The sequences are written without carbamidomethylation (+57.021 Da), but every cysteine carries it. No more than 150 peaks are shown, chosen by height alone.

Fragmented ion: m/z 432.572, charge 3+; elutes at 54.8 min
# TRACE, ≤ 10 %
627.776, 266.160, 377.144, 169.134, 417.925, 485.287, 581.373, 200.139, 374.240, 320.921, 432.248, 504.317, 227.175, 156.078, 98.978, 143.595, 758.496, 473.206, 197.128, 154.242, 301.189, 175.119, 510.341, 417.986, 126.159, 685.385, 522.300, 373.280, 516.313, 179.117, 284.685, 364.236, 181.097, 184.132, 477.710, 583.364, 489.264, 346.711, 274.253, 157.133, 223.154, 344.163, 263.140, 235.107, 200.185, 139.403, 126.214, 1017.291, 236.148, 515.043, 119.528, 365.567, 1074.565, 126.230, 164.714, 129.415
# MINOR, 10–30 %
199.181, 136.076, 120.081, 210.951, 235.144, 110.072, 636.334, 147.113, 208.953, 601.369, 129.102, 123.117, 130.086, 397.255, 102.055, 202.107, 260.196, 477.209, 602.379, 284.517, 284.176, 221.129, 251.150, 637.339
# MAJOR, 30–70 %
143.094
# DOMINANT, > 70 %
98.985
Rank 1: M[Oxidation]PVELEAILHK (0.90)
Molecular formula: C58H98N14O17S; Theoretical neutral mass: 1294.6955 Da; Share of listed intensity explained: 20%; Order not shown by the fragments: M1-V3, L5-E6
What each peak is: imm. E = 102.055; imm. H = 110.072; y1-H2O = 129.102; y1-NH3 = 130.086; y1 = 147.113; b2-CH4SO = 181.097; y2-H2O = 266.160; y2 = 284.176; b3 = 344.163; y6-H2O++ = 346.711; y3 = 397.255; b4 = 473.206; y4 = 510.341; y5 = 581.373

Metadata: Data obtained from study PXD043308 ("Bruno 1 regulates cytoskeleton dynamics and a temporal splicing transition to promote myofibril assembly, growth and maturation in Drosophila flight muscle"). This sample is of Drosophila melanogaster origin. Experimental condition: material: flight muscle. Enzymatic digestion was performed using trypsin. Instrument: Q Exactive HF, HCD.